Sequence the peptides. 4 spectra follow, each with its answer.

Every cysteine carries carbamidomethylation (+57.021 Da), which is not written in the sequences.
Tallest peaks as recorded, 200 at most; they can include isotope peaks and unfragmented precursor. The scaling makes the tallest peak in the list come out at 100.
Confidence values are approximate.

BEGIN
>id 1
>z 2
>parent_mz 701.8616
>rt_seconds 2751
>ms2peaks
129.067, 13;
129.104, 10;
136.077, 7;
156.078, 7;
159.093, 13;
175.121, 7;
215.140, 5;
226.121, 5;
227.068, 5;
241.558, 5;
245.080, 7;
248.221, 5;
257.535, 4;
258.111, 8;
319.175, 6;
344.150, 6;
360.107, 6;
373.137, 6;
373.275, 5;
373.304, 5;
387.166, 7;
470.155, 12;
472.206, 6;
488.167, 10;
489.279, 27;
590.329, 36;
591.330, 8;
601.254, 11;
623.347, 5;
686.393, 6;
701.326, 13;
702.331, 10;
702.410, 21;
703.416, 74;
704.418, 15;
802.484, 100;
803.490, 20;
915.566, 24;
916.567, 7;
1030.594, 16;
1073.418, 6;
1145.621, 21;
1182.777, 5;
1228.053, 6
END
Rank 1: GAEDDIVLTGLSGR, probability 99%
Formula: C58H99N17O23
Theoretical neutral mass: 1401.7100 Da
Protein match: Fatty acid synthase (LOC113498344, A0A7E5W0P0)
Observed mass: 1401.709 Da
Identified fragments:
  802.484 y8
  590.329 y6
  489.279 y5
  915.566 y9
  1145.621 y11
  803.490 y8 M+1
  1030.594 y10
  129.067 b2
  470.155 b5-18
  601.254 b6
  488.167 b5
  258.111 b3
  591.330 y6 M+1
  916.567 y9 M+1
  175.121 y1
  245.080 int ED
  373.137 b4
  360.107 int EDD
  319.175 y3
  344.150 int DDI
  686.393 y7-17
  215.140 int LT
  227.068 int ED-18

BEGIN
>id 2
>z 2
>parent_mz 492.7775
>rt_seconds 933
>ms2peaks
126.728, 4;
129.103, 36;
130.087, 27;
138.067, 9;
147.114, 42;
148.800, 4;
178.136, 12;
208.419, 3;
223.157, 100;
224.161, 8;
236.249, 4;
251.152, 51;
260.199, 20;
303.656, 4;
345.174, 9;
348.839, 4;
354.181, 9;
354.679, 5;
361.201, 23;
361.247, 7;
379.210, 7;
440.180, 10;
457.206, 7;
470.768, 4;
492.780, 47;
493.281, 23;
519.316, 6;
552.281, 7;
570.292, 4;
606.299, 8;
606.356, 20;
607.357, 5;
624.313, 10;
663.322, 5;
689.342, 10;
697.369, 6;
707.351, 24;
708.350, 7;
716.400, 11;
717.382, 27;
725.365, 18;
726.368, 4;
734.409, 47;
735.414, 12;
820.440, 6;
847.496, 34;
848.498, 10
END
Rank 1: HIQSGTTLK, probability 99%
Formula: C42H73N13O14
Theoretical neutral mass: 983.5400 Da
Protein match: Titin isoform X1 (LOC113495447, A0A7E5VNR1)
Observed mass: 983.540 Da
Identified fragments:
  223.157 a2
  251.152 b2
  492.780 p^2+
  734.409 y7
  147.114 y1
  129.103 y1-18
  847.496 y8
  130.087 y1-17
  717.382 y7-17
  707.351 b7-18
  361.201 b3-18
  493.281 p^2+ M+1
  606.356 y6
  260.199 y2
  725.365 b7
  735.414 y7 M+1
  716.400 y7-18
  624.313 b6
  848.498 y8 M+1
  354.181 b7-18^2+
  606.299 b6-18
  224.161 a2 M+1
  361.247 y3
  379.210 b3
  708.350 b7-18 M+1
  519.316 y5
  820.440 b8-18
  697.369 a7
  354.679 b7-18^2+ M+1
  607.357 y6 M+1
  303.656 b6-18^2+
  726.368 b7 M+1

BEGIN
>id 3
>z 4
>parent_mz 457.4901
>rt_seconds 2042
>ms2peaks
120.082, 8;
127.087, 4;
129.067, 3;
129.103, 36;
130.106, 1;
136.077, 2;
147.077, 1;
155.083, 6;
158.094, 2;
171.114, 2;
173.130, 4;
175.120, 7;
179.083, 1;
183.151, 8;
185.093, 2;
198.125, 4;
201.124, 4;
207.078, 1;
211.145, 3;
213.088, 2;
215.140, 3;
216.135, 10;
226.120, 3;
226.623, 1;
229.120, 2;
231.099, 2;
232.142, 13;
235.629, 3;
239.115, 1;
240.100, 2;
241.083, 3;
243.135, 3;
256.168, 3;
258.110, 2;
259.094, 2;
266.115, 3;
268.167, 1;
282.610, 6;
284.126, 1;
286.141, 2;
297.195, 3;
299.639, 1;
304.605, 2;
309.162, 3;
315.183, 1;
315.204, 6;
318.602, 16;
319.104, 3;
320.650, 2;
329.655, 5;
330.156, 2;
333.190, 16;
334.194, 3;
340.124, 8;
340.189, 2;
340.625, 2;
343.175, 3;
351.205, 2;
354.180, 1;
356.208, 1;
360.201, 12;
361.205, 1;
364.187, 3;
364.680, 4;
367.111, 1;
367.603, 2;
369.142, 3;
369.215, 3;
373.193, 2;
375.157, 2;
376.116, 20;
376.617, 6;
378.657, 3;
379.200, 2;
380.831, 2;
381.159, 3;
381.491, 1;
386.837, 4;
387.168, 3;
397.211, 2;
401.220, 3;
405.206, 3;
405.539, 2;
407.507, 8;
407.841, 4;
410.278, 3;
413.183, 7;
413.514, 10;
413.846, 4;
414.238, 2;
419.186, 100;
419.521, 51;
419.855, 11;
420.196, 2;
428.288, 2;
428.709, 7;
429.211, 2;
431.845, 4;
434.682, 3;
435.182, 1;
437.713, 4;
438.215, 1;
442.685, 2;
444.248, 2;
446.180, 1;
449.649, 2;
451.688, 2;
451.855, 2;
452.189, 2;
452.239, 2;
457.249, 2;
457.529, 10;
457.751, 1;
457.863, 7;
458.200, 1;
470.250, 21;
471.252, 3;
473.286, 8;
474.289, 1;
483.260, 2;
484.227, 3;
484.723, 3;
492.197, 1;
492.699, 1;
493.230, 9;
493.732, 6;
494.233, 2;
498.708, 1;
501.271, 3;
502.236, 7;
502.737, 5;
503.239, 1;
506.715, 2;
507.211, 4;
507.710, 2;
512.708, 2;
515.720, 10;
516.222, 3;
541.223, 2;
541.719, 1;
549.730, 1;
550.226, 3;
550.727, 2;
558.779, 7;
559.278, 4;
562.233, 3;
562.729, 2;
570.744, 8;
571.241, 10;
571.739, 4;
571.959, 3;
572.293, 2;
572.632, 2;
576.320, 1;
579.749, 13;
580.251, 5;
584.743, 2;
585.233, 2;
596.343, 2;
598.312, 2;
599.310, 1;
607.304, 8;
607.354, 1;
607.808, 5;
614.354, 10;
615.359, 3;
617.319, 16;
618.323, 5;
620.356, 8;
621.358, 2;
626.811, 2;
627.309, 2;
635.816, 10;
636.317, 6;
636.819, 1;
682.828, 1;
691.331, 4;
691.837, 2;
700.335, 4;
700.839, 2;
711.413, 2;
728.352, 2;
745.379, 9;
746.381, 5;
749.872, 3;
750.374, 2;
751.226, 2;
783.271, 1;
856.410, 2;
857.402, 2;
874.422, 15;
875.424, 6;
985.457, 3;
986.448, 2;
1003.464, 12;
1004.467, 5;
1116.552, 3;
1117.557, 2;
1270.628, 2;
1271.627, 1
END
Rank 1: LSKVEGPLEEQFHTGR, probability 99%
Formula: C80H127N23O26
Theoretical neutral mass: 1825.9323 Da
Observed mass: 1825.931 Da
Identified fragments:
  470.250 y4
  333.190 y3
  617.319 y5
  874.422 y7
  232.142 y2
  1003.464 y8
  614.354 b6
  635.816 y11^2+
  493.230 y8-18^2+
  745.379 y6
  607.304 y10^2+
  120.082 F immonium
  502.236 y8^2+
  175.120 y1
  558.779 y9^2+
  428.709 y7-18^2+
  875.424 y7 M+1
  493.732 y8-18^2+ M+1
  636.317 y11^2+ M+1
  315.204 int SKV
  1004.467 y8 M+1
  607.808 y10^2+ M+1
  618.323 y5 M+1
  746.381 y6 M+1
  502.737 y8^2+ M+1
  700.335 y12^2+
  691.331 y12-18^2+
  173.130 a2
  201.124 b2
  559.278 y9^2+ M+1
  364.680 y6-17^2+
  437.713 y7^2+
  410.278 b4-18
  985.457 y8-18
  235.629 y4^2+
  297.195 int SKV-18
  1116.552 y9
  405.206 y10^3+
  615.359 b6 M+1
  309.162 y5^2+
  471.252 y4 M+1
  749.872 y13^2+
  266.115 int EGP-18
  364.187 y6-18^2+
  334.194 y3 M+1
  571.959 y15^3+
  596.343 b6-18
  405.539 y10^3+ M+1
  627.309 y11-17^2+
  700.839 y12^2+ M+1
  158.094 y1-17
  691.837 y12-18^2+ M+1
  452.239 y4-18
  444.248 int SKVE
  286.141 int VEG
  857.402 y7-17
  429.211 y7-18^2+ M+1
  856.410 y7-18
  626.811 y11-18^2+
  728.352 y6-17
  750.374 y13^2+ M+1
  1270.628 y11
  414.238 int KVEG
  340.189 int PLE
  572.293 y15^3+ M+1
  711.413 b7
  428.288 b4
  494.233 y8-18^2+ M+2
  397.211 int EGPL
  1117.557 y9 M+1
  373.193 y6^2+
  572.632 y15^3+ M+2
  438.215 y7^2+ M+1
  356.208 b7^2+
  1271.627 y11 M+1
  284.126 int EGP
  503.239 y8^2+ M+2
  636.819 y11^2+ M+2
  268.167 int GPL

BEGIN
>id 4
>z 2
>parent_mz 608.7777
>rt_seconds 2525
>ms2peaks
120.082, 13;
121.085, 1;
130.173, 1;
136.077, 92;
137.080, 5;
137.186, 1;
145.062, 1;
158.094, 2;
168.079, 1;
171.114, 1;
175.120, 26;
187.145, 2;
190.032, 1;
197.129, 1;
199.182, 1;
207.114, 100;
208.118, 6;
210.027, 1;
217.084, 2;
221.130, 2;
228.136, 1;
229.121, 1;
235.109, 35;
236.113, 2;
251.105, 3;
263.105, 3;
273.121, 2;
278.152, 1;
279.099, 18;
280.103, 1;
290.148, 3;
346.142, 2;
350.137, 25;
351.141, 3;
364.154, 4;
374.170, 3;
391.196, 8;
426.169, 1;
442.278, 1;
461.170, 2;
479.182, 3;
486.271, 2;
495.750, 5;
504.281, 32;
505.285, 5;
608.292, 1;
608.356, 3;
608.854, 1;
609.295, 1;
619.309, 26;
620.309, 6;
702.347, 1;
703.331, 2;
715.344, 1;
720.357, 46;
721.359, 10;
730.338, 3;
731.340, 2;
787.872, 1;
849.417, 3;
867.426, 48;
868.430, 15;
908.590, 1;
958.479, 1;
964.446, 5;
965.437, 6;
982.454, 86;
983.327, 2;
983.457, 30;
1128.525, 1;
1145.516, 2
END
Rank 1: AYDFTDLTDR, probability 99%
Formula: C53H77N13O20
Theoretical neutral mass: 1215.5408 Da
Protein match: WD repeat-containing protein 26 (LOC113497806, A0A7E5VZ16)
Observed mass: 1215.541 Da
Identified fragments:
  207.114 a2
  136.077 Y immonium
  982.454 y8
  867.426 y7
  720.357 y6
  235.109 b2
  504.281 y4
  983.457 y8 M+1
  175.120 y1
  619.309 y5
  350.137 b3
  279.099 int YD
  868.430 y7 M+1
  120.082 F immonium
  721.359 y6 M+1
  391.196 y3
  208.118 a2 M+1
  620.309 y5 M+1
  505.285 y4 M+1
  964.446 y8-18
  137.080 Y immonium M+1
  364.154 int DFT
  290.148 y2
  849.417 y7-18
  263.105 int DF
  479.182 int DFTD
  374.170 y3-17
  351.141 b3 M+1
  251.105 int YD-28
  1145.516 y9
  273.121 y2-17
  346.142 int DFT-18
  236.113 b2 M+1
  217.084 int TD
  158.094 y1-17
  486.271 y4-18
  703.331 y6-17
  702.347 y6-18
  229.121 int DL
  121.085 F immonium M+1
  426.169 int YDF
  280.103 int YD M+1

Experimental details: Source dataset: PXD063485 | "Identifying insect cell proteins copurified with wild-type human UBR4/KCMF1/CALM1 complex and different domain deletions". The biological material was derived from Trichoplusia ni. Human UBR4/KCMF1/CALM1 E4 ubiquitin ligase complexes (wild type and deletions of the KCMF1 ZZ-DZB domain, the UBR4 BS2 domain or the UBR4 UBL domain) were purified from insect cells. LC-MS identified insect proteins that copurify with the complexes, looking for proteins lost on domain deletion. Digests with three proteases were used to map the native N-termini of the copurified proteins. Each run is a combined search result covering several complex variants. Recorded for this sample: strain: High Five cells; material: purified recombinant human UBR4/KCMF1/CALM1 complex with copurified insect proteins; extract: HisTrap affinity and size-exclusion purification. The enzyme used for digestion was trypsin. Acquisition: HCD on Orbitrap Exploris 480.